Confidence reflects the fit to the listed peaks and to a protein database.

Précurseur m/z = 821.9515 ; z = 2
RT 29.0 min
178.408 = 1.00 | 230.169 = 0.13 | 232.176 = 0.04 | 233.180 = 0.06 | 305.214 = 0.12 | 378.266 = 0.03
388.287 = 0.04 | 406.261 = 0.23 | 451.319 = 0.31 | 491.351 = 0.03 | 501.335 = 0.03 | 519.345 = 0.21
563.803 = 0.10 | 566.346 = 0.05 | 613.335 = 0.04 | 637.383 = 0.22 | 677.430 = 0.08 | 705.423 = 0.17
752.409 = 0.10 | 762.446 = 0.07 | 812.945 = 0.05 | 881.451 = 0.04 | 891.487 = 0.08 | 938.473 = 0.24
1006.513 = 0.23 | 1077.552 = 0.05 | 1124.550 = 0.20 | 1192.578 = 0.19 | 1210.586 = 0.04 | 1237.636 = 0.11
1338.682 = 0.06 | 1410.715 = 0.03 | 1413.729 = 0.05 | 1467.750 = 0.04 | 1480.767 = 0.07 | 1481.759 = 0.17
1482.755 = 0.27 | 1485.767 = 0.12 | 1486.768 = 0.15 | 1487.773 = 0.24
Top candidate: [+304.2071]-TLWGEDADK[+304.2071], 0.99
Elemental formula: C61[13C]14H117N13[15N]4O23
Calculated mass: 1641.8859 Da
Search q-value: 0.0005
Source protein: Replication protein A 70 kDa DNA-binding subunit (RPA1, P27694)
Position in protein: 359-367
Explained peaks: 305.214 -> intact tag, 378.266 -> a_1, 406.261 -> b_1, 451.319 -> y_1, 491.351 -> a_2, 501.335 -> b_2-H2O, 519.345 -> b_2, 566.346 -> y_2, 637.383 -> y_3, 677.430 -> a_3, 705.423 -> b_3, 752.409 -> y_4, 762.446 -> b_4, 812.945 -> parent-H2O²⁺, 881.451 -> y_5, 891.487 -> b_5, 938.473 -> y_6, 1006.513 -> b_6, 1077.552 -> b_7, 1124.550 -> y_7, 1192.578 -> b_8, 1237.636 -> y_8

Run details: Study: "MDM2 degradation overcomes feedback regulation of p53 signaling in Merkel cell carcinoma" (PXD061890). The biological source of the sample is Homo sapiens. Protease: trypsin. Precursors were fragmented using HCD; instrument: Orbitrap Fusion Lumos.